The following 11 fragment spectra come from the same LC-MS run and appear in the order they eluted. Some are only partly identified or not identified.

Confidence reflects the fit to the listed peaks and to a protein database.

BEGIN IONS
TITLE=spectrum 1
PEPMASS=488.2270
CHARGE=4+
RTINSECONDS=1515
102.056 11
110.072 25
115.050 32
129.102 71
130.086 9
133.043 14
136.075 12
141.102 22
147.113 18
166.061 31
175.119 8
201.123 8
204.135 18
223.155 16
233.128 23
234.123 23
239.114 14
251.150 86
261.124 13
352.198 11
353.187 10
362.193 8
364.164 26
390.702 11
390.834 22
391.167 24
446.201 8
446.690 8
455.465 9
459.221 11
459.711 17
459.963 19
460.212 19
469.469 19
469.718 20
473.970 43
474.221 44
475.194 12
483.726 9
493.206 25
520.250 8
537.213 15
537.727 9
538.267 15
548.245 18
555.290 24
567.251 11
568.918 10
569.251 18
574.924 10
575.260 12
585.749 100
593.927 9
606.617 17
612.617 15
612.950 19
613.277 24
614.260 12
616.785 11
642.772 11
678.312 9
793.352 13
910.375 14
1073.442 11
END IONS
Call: NIHSAEKPYEC[Carbamidomethyl]KEC[Carbamidomethyl]GK, probability 0.98
PTMs: carbamidomethylation on C11 and carbamidomethylation on C14
Error: +0.9 ppm
Protein's organism: Homo sapiens
Assigned peaks: 585.749 [y9++] | 129.102 [y1-H2O+] | 364.164 [y3+] | 493.206 [y4+] | 110.072 [imm H] | 391.167 [y6++] | 390.834 [y9+++] | 612.950 [y15+++ isotope] | 147.113 [y1+] | 204.135 [y2+] | 612.617 [y15+++] | 133.043 [imm C(cam)] | 910.375 [y7+] | 793.352 [y13++] | 475.194 [y4-H2O+] | 575.260 [y14+++ isotope] | 136.075 [imm Y] | 1073.442 [y8+] | 102.056 [imm E] | 390.702 [b7++] | 574.924 [y14+++] | 483.726 [p-H2O++++] | 130.086 [y1-NH3+] | 446.690 [y7-H2O++]

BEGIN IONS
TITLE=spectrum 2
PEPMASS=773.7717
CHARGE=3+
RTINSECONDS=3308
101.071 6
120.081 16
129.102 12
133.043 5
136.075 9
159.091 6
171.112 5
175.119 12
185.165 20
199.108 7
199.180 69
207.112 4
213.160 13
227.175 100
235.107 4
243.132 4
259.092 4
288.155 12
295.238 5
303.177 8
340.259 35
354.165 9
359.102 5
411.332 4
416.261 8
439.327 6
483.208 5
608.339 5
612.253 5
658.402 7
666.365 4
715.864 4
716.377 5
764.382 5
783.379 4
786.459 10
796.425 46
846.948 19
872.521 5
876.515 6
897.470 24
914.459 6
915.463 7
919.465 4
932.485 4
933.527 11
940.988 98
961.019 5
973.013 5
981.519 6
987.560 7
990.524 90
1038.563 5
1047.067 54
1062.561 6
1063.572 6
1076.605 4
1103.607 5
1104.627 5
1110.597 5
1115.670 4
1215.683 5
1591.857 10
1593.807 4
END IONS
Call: LLIVSTTPYSEKDTKQ[Deamidated]ILRI, probability 0.90
PTMs: deamidation on Q16
Error: -7.1 ppm
Protein's organism: Homo sapiens
Assigned peaks: 227.175 [b2+] | 940.988 [y16++] | 990.524 [y17++] | 199.180 [a2+] | 1047.067 [y18++] | 796.425 [y13++] | 340.259 [b3+] | 897.470 [y15++] | 846.948 [y14++] | 1591.857 [y13+] | 136.075 [imm Y] | 987.560 [y8+] | 199.108 [internal TP] | 439.327 [b4+] | 981.519 [y17-H2O++] | 1103.607 [y19++] | 1038.563 [y18-NH3++] | 171.112 [internal TP-CO] | 243.132 [internal Q[Deamidated]I] | 932.485 [y16-NH3++] | 1115.670 [y9+] | 715.864 [b13-NH3++] | 666.365 [y11++]

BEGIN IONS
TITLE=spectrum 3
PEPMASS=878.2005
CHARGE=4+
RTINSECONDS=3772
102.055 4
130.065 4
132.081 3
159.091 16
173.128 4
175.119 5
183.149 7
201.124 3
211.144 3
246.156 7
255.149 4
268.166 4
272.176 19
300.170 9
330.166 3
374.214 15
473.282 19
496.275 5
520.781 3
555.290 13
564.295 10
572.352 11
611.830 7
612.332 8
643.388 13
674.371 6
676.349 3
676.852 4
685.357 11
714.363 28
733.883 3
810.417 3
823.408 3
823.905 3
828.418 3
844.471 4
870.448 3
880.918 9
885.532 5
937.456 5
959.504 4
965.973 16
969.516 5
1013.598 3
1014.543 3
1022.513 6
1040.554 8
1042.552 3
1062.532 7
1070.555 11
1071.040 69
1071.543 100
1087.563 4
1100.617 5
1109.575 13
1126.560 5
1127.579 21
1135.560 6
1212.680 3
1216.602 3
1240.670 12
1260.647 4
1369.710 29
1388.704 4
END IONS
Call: WLSTRPEVASIEPLGLDEQQC[Carbamidomethyl]SQ[Deamidated]KAVVQARL, probability 0.45; else WLSTRPEVASIEPLGLDEQQC[Carbamidomethyl]SQKAVVQ[Deamidated]ARL, probability 0.40; else something unlisted, probability 0.15
Protein's organism: Homo sapiens
Assigned peaks for the first candidate: 1071.543 [y19++ isotope] | 1071.040 [y19++] | 1369.710 [b12+] | 714.363 [y19+++] | 1127.579 [b10+] | 272.176 [a2+] | 159.091 [imm W] | 965.973 [y17++] | 555.290 [b10-H2O++] | 1109.575 [b10-H2O+] | 1240.670 [b11+] | 685.357 [b12++] | 564.295 [b10++] | 300.170 [b2+] | 880.918 [y15++] | 1040.554 [b9+] | 612.332 [b11-NH3++] | 611.830 [b11-H2O++] | 183.149 [internal PL-CO] | 1062.532 [y19-NH3++] | 1135.560 [y20++] | 1022.513 [y18++] | 1126.560 [y20-H2O++] | 496.275 [internal PLGLD] | 969.516 [b8+] | 173.128 [internal LS-CO] | 268.166 [internal PLG] | 102.055 [imm E] | 1388.704 [y12+] | 676.852 [b12-NH3++] | 823.905 [y14++ isotope] | 676.349 [b12-H2O++] | 520.781 [b9++] | 201.124 [internal LS] | 823.408 [y14++] | 810.417 [b15-NH3++] | 733.883 [b13++] | 211.144 [internal PL] | 330.166 [internal SIE] | 1013.598 [y9+] | 870.448 [b7+]

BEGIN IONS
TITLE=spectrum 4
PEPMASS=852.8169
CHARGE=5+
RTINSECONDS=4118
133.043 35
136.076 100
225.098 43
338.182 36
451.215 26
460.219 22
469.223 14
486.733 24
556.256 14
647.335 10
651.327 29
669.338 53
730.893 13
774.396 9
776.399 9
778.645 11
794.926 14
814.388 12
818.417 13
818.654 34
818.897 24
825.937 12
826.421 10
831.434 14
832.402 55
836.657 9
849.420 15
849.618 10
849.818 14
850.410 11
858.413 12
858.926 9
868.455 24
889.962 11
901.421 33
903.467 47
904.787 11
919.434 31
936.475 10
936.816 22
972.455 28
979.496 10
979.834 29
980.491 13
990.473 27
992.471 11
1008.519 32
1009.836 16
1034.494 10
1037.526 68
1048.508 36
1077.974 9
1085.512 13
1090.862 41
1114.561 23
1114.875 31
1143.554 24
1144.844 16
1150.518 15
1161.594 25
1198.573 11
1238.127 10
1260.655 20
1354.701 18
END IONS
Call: SHLMSLYSAC[Carbamidomethyl]SSEVPHGPVDQKFQ[Deamidated]SIVIGC[Carbamidomethyl]ALEDQKKI, probability 0.40; else SHLMSLYSAC[Carbamidomethyl]SSEVPHGPVDQ[Deamidated]KFQSIVIGC[Carbamidomethyl]ALEDQKKI, probability 0.35; else SHLMSLYSAC[Carbamidomethyl]SSEVPHGPVDQKFQSIVIGC[Carbamidomethyl]ALEDQKKI at M+1, probability 0.10
Protein's organism: Homo sapiens
Assigned peaks for the first candidate: 136.076 [imm Y] | 1037.526 [y28+++] | 832.402 [b7+] | 669.338 [b6+] | 903.467 [y24+++] | 225.098 [b2+] | 1090.862 [y29+++] | 338.182 [b3+] | 133.043 [imm C(cam)] | 901.421 [b8-H2O+] | 1008.519 [y27+++] | 919.434 [b8+] | 979.834 [y26+++ isotope] | 651.327 [b6-H2O+] | 972.455 [b9-H2O+] | 990.473 [b9+] | 451.215 [b4-H2O+] | 1161.594 [y10+] | 1143.554 [y31+++] | 486.733 [b9-H2O++] | 1114.561 [y30+++] | 460.219 [b8++] | 1354.701 [y24++] | 849.420 [p-NH3^5] | 1150.518 [b10+] | 849.818 [p-NH3^5 2nd isotope] | 556.256 [b5+] | 469.223 [b4+] | 814.388 [b7-H2O+] | 849.618 [p-NH3^5 isotope] | 979.496 [y26+++] | 1077.974 [b20++]

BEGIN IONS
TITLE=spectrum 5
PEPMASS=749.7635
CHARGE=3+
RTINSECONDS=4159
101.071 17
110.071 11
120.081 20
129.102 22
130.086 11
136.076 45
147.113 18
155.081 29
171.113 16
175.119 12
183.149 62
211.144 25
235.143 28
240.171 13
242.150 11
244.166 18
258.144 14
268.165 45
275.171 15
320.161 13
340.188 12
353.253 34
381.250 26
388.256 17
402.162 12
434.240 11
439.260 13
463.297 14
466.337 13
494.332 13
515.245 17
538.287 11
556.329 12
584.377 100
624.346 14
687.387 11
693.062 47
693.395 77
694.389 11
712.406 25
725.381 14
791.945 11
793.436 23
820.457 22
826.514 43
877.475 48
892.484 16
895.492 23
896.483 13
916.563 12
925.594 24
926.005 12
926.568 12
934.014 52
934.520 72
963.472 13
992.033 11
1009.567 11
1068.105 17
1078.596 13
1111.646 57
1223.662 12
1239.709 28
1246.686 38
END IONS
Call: IGPILDTNALQGEVKPVLQ[Deamidated]KL, probability 0.90
PTMs: deamidation on Q19
Error: -8.9 ppm
Protein's organism: Homo sapiens
Assigned peaks: 584.377 [y5-NH3+] | 693.395 [y19+++ isotope] | 934.520 [y17++ isotope] | 1111.646 [y10+] | 934.014 [y17++] | 877.475 [y16++] | 693.062 [y19+++] | 268.165 [b3+] | 353.253 [a4+] | 1239.709 [y11+] | 381.250 [b4+] | 925.594 [y8+] | 895.492 [b9+] | 101.071 [imm Q] | 171.113 [b2+] | 463.297 [y8++] | 466.337 [a5+] | 494.332 [b5+] | 240.171 [a3+] | 556.329 [y10++]

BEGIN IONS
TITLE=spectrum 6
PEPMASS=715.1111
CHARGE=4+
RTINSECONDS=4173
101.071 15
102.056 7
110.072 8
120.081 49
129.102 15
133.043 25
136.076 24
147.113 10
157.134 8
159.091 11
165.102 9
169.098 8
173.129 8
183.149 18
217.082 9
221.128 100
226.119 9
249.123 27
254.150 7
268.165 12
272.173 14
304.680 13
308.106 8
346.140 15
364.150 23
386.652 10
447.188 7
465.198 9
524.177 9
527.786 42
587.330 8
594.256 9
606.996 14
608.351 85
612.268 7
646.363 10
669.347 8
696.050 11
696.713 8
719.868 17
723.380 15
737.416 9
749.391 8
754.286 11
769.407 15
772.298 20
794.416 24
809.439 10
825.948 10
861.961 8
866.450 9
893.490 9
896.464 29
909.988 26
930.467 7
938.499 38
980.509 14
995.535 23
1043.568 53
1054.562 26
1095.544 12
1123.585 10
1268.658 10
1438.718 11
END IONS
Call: TFDTFC[Carbamidomethyl]PLGPALVTKDSVADPHN[Deamidated]LKI, probability 0.90
PTMs: carbamidomethylation on C6 and deamidation on N23
Error: -7.5 ppm
Assigned peaks: 221.128 [a2+] | 1043.568 [y20++] | 120.081 [imm F] | 938.499 [y18++] | 249.123 [b2+] | 909.988 [y17++] | 133.043 [imm C(cam)] | 364.150 [b3+] | 772.298 [b6+] | 719.868 [y13++] | 769.407 [y14++] | 346.140 [b3-H2O+] | 606.996 [y17+++] | 268.165 [internal PLG] | 754.286 [b6-H2O+] | 696.050 [y20+++] | 1438.718 [y13+] | 825.948 [y15++] | 1123.585 [y21++] | 594.256 [b5-H2O+] | 524.177 [internal DTFC[Carbamidomethyl]] | 217.082 [internal DT] | 465.198 [b4+] | 669.347 [y12++] | 749.391 [y21+++] | 110.072 [imm H] | 612.268 [b5+] | 447.188 [b4-H2O+]

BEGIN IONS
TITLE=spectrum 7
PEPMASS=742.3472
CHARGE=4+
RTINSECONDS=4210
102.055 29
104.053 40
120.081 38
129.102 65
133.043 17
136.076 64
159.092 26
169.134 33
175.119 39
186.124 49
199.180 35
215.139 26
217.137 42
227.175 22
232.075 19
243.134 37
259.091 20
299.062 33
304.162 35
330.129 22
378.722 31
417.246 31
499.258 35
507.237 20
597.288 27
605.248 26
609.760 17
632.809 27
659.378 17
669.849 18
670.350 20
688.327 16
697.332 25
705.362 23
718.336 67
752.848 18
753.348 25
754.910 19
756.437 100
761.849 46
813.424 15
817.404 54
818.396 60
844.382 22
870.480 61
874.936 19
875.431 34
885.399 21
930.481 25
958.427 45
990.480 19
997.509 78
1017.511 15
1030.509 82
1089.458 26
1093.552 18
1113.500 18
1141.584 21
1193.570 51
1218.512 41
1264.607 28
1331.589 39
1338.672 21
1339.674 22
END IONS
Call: GKWEDLDNMELIEEAYC[Carbamidomethyl]N[Deamidated]PKIERI, probability 0.90
PTMs: carbamidomethylation on C17 and deamidation on N18
Error: -8.1 ppm
Protein's organism: Homo sapiens
Assigned peaks: 136.076 [imm Y] | 818.396 [y13++] | 186.124 [b2+] | 761.849 [y12++] | 958.427 [b8+] | 1218.512 [b10+] | 104.053 [imm M] | 1331.589 [b11+] | 875.431 [y14++ isotope] | 417.246 [y3+] | 102.055 [imm E] | 632.809 [y10++] | 159.092 [imm W] | 1089.458 [b9+] | 697.332 [y11++] | 753.348 [y12-NH3++] | 930.481 [y15-H2O++] | 844.382 [b7+] | 330.129 [internal EEA] | 874.936 [y14++] | 752.848 [y12-H2O++] | 609.760 [b10++] | 133.043 [imm C(cam)] | 688.327 [y11-H2O++]

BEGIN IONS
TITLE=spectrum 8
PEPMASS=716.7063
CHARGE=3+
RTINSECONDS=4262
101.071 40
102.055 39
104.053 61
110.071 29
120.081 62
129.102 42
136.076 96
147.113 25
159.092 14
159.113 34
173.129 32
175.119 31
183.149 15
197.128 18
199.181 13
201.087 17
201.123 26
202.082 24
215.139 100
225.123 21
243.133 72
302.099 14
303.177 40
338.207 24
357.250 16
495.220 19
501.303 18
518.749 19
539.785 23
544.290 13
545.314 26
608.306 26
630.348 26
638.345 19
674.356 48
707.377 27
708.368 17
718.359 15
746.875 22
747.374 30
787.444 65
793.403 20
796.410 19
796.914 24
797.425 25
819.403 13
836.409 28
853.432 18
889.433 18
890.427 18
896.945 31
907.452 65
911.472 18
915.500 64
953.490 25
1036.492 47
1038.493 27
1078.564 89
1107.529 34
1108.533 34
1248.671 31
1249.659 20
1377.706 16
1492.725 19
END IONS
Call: ELLSNVDEGIYQ[Deamidated]LEKGARL, probability 0.90
PTMs: deamidation on Q12
Error: -6.5 ppm
Protein's organism: Homo sapiens
Assigned peaks: 215.139 [a2+] | 136.076 [imm Y] | 1078.564 [y9+] | 243.133 [b2+] | 102.055 [a1+] | 1248.671 [y11+] | 896.945 [y16++] | 747.374 [y13++ isotope] | 953.490 [y17++] | 338.207 [b3-H2O+] | 796.914 [y14++ isotope] | 539.785 [y9++] | 746.875 [y13++] | 225.123 [b2-H2O+] | 796.410 [y14++] | 638.345 [b6-H2O+] | 853.432 [y15++] | 1377.706 [y12+]

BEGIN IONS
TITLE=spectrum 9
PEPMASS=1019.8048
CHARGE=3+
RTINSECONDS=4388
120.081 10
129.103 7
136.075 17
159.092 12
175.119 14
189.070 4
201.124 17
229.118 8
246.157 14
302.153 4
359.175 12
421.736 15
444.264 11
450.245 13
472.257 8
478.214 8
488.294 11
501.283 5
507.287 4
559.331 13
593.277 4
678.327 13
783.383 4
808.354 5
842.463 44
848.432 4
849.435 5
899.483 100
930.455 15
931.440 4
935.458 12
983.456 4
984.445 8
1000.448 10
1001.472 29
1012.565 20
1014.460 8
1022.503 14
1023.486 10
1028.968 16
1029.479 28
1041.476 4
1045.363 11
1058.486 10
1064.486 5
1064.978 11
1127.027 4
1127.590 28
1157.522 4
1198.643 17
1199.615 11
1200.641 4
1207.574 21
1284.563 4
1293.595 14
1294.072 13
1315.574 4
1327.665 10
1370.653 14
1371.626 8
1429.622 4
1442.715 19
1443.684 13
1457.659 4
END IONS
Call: MGIGLGSENAAGPC[Carbamidomethyl]N[Deamidated]WDEADIGPWAKARI, probability 0.80; else MGIGLGSENAAGPC[Carbamidomethyl]NWDEADIGPWAKAR[Deamidated]I, probability 0.10
Protein's organism: Homo sapiens
Assigned peaks for the first candidate: 1001.472 [b11+] | 1029.479 [y18++ isotope] | 1028.968 [y18++] | 1293.595 [y24++] | 159.092 [imm W] | 359.175 [b4+] | 444.264 [a5+] | 1058.486 [b12+] | 984.445 [b11-NH3+] | 472.257 [b5+] | 1064.486 [y19++] | 983.456 [b11-H2O+] | 1041.476 [b12-NH3+] | 1315.574 [b14+] | 302.153 [b3+] | 1284.563 [y24-H2O++] | 189.070 [b2+]

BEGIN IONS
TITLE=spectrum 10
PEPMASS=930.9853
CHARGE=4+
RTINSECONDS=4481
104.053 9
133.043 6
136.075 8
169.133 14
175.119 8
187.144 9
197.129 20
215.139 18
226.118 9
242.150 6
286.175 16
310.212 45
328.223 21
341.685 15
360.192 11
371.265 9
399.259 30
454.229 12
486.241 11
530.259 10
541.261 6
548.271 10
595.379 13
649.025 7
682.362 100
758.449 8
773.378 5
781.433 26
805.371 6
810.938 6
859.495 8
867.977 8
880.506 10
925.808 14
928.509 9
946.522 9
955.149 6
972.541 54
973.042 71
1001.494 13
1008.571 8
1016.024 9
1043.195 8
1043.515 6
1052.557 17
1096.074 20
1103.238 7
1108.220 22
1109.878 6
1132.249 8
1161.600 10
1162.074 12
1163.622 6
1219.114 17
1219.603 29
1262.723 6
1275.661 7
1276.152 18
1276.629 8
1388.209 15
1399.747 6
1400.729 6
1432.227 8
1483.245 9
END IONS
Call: LTLAPVYTSPQLDMSC[Carbamidomethyl]PLLQQNKQVVPVSSHRN, probability 0.90
PTMs: carbamidomethylation on C16
Error: -0.2 ppm
Protein's organism: Homo sapiens
Assigned peaks: 973.042 [y17++ isotope] | 972.541 [y17++] | 310.212 [b3-H2O+] | 399.259 [b4+] | 1108.220 [y29+++] | 328.223 [b3+] | 1096.074 [y19++] | 197.129 [b2-H2O+] | 215.139 [b2+] | 1276.152 [y22++ isotope] | 1052.557 [y18++] | 1219.114 [y21++] | 286.175 [internal TLA] | 1388.209 [y24++] | 925.808 [y24+++] | 595.379 [b6+] | 454.229 [internal PQLD] | 360.192 [internal PVY] | 1161.600 [y20++] | 548.271 [internal PVYTS] | 226.118 [internal PQ] | 187.144 [a2+] | 946.522 [b9+] | 104.053 [imm M] | 371.265 [a4+] | 928.509 [b9-H2O+] | 758.449 [b7+] | 859.495 [b8+] | 136.075 [imm Y] | 1275.661 [y22++] | 810.938 [y14++] | 1399.747 [b13+] | 133.043 [imm C(cam)] | 242.150 [internal QL]

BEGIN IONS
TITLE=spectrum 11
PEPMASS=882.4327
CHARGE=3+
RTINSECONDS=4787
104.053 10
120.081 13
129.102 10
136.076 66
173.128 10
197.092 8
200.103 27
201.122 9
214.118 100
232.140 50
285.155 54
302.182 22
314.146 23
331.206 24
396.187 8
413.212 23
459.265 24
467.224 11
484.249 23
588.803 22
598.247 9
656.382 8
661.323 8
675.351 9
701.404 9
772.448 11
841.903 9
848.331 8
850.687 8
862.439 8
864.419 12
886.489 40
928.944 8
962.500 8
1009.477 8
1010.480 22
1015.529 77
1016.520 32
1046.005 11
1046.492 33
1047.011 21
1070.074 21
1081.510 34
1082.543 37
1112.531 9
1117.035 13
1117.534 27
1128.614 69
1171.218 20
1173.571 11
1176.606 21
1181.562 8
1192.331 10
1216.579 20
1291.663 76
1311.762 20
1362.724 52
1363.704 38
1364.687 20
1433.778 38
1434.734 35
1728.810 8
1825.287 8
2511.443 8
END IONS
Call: VNAQAAAYEYMAAYIENAKQ[Deamidated]VGRL, probability 0.50; else VNAQAAAYEYMAAYIEN[Deamidated]AKQVGRL, probability 0.40
Protein's organism: Homo sapiens
Assigned peaks for the first candidate: 214.118 [b2+] | 136.076 [imm Y] | 285.155 [b3+] | 1362.724 [y12+] | 1433.778 [y13+] | 1081.510 [b10+] | 1117.534 [y20++ isotope] | 314.146 [internal NAQ] | 413.212 [b4+] | 484.249 [b5+] | 1010.480 [y17++] | 1216.579 [y22++] | 1117.035 [y20++] | 1046.005 [y18++] | 467.224 [b5-NH3+] | 104.053 [imm M] | 197.092 [b2-NH3+] | 396.187 [b4-NH3+]

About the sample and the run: Organism of origin: Homo sapiens. Fragmented using HCD.